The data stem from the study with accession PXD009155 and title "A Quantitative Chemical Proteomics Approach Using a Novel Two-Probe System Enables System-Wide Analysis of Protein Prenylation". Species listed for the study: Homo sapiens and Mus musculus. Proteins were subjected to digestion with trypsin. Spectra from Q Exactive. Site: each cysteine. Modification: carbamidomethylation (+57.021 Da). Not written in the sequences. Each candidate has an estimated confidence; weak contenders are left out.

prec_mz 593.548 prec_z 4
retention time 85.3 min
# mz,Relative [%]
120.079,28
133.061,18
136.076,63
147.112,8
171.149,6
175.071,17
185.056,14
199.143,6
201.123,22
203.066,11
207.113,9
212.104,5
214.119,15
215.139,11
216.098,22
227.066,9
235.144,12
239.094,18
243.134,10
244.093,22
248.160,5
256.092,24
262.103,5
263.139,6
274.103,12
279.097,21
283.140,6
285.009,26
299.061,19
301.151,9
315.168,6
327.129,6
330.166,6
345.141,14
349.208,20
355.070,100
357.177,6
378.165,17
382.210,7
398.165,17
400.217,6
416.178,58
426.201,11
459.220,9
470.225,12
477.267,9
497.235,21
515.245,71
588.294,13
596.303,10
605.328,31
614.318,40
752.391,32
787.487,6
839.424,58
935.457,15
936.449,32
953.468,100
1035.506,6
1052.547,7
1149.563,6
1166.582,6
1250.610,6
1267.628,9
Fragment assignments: 147.11 is y1, 248.16 is y2, 349.21 is y3, 477.27 is y4, 605.33 is y5, 752.39 is y6, 839.42 is y7, 953.47 is y8, 1052.55 is y9, 1166.58 is y10, 1267.63 is y11, 203.07 is b2, 274.10 is b3, 345.14 is b4, 416.18 is b5, 515.25 is b6, 614.32 is b7, 588.29 is y5-NH3, 935.46 is y8-H2O, 936.45 is y8-NH3, 1035.51 is y9-NH3, 1149.56 is y10-NH3, 1250.61 is y11-NH3, 185.06 is b2-H2O, 256.09 is b3-H2O, 327.13 is b4-H2O, 398.17 is b5-H2O, 497.24 is b6-H2O, 596.30 is b7-H2O, 175.07 is a2, 171.15 is int VV-CO, 199.14 is int VV, 214.12 is int NV, 215.14 is int IT, 216.10 is int TN, 235.14 is int VY-CO, 263.14 is int VY, 279.10 is int YD, 283.14 is int VNS-H2O, 301.15 is int VNS, 315.17 is int TNV, 330.17 is int DIT, 378.17 is int VYD, 459.22 is int QQTT, 120.08 is immonium F, 136.08 is immonium Y
Top hit: DSAAAVVVYDITNVNSFQQTTK [almost certain, 99%]
PTMs: none
Calculated mass: 2370.1703 Da
Intensity explained: 75%
Backbone bonds with an ion: 17 of 21
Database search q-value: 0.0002
Precursor neutral mass: 2370.163 Da